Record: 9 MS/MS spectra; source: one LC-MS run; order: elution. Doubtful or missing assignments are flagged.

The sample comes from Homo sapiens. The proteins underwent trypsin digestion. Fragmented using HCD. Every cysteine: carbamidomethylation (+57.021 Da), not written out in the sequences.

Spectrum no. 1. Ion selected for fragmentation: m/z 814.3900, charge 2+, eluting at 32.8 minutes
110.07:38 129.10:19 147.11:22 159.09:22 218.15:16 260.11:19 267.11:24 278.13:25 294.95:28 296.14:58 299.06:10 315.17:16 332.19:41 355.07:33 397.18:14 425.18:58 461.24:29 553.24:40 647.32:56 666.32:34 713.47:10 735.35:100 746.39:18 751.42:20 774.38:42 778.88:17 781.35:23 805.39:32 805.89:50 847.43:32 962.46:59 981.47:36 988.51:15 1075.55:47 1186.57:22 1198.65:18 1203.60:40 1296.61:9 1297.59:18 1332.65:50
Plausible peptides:
  ASHQ[+0.9840]QLDTVWENAK | 99%
Annotation: imm(H) 110.07, y1-H2O 129.10, y1 147.11, imm(W) 159.09, y2 218.15, int HQ[+0.9840] 267.11, b3-H2O 278.13, b3 296.14, y3-NH3 315.17, y3 332.19, b4 425.18, y4 461.24, b5 553.24, y5 647.32, b6 666.32, y12²⁺ 735.35, y6 746.39, y13²⁺ 778.88, b7 781.35, p-H2O²⁺ 805.39, p-NH3²⁺ 805.89, y7 847.43, y8 962.46, b9 981.47, y9 1075.55, y10-NH3 1186.57, y10 1203.60, b11 1296.61, y11 1332.65

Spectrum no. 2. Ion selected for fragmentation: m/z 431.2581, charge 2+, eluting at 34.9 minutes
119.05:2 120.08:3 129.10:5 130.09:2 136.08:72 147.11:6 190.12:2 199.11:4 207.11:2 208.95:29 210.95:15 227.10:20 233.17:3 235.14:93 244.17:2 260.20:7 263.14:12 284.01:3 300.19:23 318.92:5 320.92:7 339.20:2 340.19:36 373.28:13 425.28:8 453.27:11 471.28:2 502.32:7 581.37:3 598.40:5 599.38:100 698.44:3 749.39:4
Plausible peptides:
  YVPQ[+0.9840]LLK | 99%
Annotation: y1-H2O 129.10, y1-NH3 130.09, imm(Y) 136.08, y1 147.11, int PQ[+0.9840]-CO 199.11, int PQ[+0.9840] 227.10, a2 235.14, y2 260.20, b2 263.14, y5²⁺ 300.19, int PQ[+0.9840]L 340.19, y3 373.28, int PQ[+0.9840]LL 453.27, y4 502.32, y5 599.38, y6 698.44

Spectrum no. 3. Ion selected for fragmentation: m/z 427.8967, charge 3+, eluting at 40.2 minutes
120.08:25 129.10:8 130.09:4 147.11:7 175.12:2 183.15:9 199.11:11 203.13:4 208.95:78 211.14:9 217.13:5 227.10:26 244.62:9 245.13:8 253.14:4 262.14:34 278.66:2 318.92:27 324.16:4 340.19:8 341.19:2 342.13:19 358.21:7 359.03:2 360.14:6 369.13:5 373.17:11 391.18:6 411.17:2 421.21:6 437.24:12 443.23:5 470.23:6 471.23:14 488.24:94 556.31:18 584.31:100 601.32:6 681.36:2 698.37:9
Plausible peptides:
  IPEPFPLPEDK | 99%
Annotation: imm(F) 120.08, y1-H2O 129.10, y1-NH3 130.09, y1 147.11, a2 183.15, int PE-CO 199.11, b2 211.14, int PF-CO 217.13, int PE 227.10, y4²⁺ 244.62, int PF 245.13, y2 262.14, int PEP 324.16, b3 340.19, int PED 342.13, int FPL 358.21, y3-H2O 373.17, y3 391.18, b4 437.24, y4-H2O 470.23, int PEPF 471.23, y4 488.24, a5 556.31, b5 584.31, y5 601.32, b6 681.36, y6 698.37

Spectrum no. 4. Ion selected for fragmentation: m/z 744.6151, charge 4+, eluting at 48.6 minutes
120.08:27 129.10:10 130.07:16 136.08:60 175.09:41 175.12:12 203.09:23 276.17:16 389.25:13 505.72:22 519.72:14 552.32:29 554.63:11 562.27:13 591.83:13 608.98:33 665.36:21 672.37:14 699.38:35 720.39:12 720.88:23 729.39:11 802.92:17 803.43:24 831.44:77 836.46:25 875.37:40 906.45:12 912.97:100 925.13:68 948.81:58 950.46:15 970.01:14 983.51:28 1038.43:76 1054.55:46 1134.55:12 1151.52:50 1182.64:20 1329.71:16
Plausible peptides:
  MAGQSREDYIYGFQFKAFHFYLTR | 99%
Annotation: imm(F) 120.08, imm(Y) 136.08, a2 175.09, y1 175.12, b2 203.09, y2 276.17, y3 389.25, b9²⁺ 519.72, y4 552.32, y13³⁺ 554.63, y9²⁺ 591.83, y14³⁺ 608.98, y10²⁺ 665.36, y5 699.38, y11-H2O²⁺ 720.39, y11-NH3²⁺ 720.88, y11²⁺ 729.39, y12²⁺ 802.92, y12²⁺ 13C 803.43, y13²⁺ 831.44, b8 875.37, y14²⁺ 912.97, y22³⁺ 925.13, y23³⁺ 948.81, y7 983.51, b9 1038.43, y8 1054.55, b10 1151.52, y9 1182.64, y10 1329.71

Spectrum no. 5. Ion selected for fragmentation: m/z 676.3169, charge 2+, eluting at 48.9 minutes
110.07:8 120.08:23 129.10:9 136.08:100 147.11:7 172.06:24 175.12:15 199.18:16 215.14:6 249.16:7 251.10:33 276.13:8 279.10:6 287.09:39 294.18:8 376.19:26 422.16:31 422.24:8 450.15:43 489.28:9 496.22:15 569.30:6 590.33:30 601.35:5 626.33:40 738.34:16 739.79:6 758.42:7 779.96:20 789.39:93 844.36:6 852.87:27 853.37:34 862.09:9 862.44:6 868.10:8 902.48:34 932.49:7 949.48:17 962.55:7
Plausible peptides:
  [+42.0106]-EDYIYGFQFK | 99%
Annotation: imm(F) 120.08, y1-H2O 129.10, imm(Y) 136.08, y1 147.11, b1 172.06, int DY-CO 251.10, int FQ 276.13, int DY 279.10, b2 287.09, y2 294.18, a3 422.16, y3 422.24, b3 450.15, int YGFQ 496.22, y5 626.33, y6 789.39, y7 902.48

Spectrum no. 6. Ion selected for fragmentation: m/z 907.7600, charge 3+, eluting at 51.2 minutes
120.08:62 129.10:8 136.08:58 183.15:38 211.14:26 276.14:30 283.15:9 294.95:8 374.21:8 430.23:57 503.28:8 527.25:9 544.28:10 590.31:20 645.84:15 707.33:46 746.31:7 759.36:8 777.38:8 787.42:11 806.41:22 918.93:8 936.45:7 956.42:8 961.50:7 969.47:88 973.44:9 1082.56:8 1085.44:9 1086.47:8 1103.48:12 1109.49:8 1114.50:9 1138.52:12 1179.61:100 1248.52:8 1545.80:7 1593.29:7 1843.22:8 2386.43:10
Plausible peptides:
  TENCIENLEYFQPIYVYNPGEK at M+1 | 90%
Annotation: imm(F) 120.08, y1-H2O 129.10, imm(Y) 136.08, int PI-CO 183.15, int PI 211.14, int FQ 276.14, int PIY 374.21, y4 430.23, y5-NH3 527.25, y5 544.28, y10²⁺ 590.31, y6 707.33, y7 806.41, b8-H2O 956.42, y8 969.47, y9 1082.56, b9 1103.48, y10 1179.61, b10-H2O 1248.52

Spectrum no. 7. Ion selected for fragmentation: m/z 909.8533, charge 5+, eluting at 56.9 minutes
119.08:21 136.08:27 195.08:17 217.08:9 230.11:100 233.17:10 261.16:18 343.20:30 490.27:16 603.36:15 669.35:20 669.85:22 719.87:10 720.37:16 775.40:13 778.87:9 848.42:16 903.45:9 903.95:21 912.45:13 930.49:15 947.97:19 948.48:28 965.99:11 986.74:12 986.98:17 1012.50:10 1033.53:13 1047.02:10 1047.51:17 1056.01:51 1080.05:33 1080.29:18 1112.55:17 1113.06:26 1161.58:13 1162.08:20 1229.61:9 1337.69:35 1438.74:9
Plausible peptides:
  TQIFLPM[+15.9949]NFKDNHGIALMAYISEAQEQTPFYHLFSEAVK | 50%
  TQIFLPMNFKDNHGIALM[+15.9949]AYISEAQEQTPFYHLFSEAVK | 40%
The site of the modification is ambiguous.
Annotation (first sequence): imm(Y) 136.08, int SE 217.08, b2 230.11, int IF-CO 233.17, int IF 261.16, b3 343.20, b4 490.27, b5 603.36, y11²⁺ 669.35, y11²⁺ 13C 669.85, y12²⁺ 719.87, b19³⁺ 720.37, y13-NH3²⁺ 775.40, y14²⁺ 848.42, y15-H2O²⁺ 903.45, y15-NH3²⁺ 903.95, y15²⁺ 912.45, y16²⁺ 947.97, y16²⁺ 13C 948.48, y17²⁺ 1012.50, y18-H2O²⁺ 1047.02, y18-H2O²⁺ 13C 1047.51, y18²⁺ 1056.01, b19²⁺ 1080.05, y19²⁺ 1112.55, y19²⁺ 13C 1113.06, b20²⁺ 1161.58, b20²⁺ 13C 1162.08, y21²⁺ 1229.61, y11 1337.69, y12 1438.74

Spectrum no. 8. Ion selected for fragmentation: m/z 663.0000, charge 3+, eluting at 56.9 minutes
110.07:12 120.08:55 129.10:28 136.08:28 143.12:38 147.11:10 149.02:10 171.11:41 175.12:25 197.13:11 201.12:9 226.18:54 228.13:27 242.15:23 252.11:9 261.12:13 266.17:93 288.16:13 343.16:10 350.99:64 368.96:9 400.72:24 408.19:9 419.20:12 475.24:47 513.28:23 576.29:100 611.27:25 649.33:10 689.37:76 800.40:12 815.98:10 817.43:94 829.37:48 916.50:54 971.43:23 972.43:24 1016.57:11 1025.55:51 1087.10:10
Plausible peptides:
  GLAEDIEN[+0.9840]EVVQITWNR | 55%
  GLAEDIENEVVQITWNR at M+1 | 40%
Annotation (first sequence): a2 143.12, b2 171.11, y1 175.12, int VQ 228.13, b3 242.15, y3 475.24, y4 576.29, y5 689.37, y6-NH3 800.40, y6 817.43, y7 916.50

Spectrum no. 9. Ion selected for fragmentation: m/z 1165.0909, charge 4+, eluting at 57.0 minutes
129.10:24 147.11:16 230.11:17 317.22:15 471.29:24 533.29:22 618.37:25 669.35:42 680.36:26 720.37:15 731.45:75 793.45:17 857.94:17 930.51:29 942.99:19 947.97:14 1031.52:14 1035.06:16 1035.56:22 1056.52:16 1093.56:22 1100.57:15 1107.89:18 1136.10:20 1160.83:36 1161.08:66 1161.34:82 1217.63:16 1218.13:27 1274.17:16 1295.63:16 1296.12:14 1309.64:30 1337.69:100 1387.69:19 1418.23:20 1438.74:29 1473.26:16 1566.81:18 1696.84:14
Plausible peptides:
  KTQIFLPMNFKDNHGIALMAYISEAQEQTPFYHLFSEAVK | 99%
Annotation: y1-H2O 129.10, y1 147.11, int TQ 230.11, y3 317.22, b4 471.29, y5 533.29, b5 618.37, y11²⁺ 669.35, y6 680.36, b6 731.45, y7 793.45, b14²⁺ 857.94, y8 930.51, b16²⁺ 942.99, y16²⁺ 947.97, b18²⁺ 1035.06, b18²⁺ 13C 1035.56, b19²⁺ 1100.57, b20²⁺ 1136.10, p-NH3⁴⁺ 1160.83, p-NH3⁴⁺ 13C 1161.08, p-NH3⁴⁺ 13C2 1161.34, b21²⁺ 1217.63, b21²⁺ 13C 1218.13, b22²⁺ 1274.17, y34³⁺ 1309.64, y11 1337.69, y12 1438.74, y13 1566.81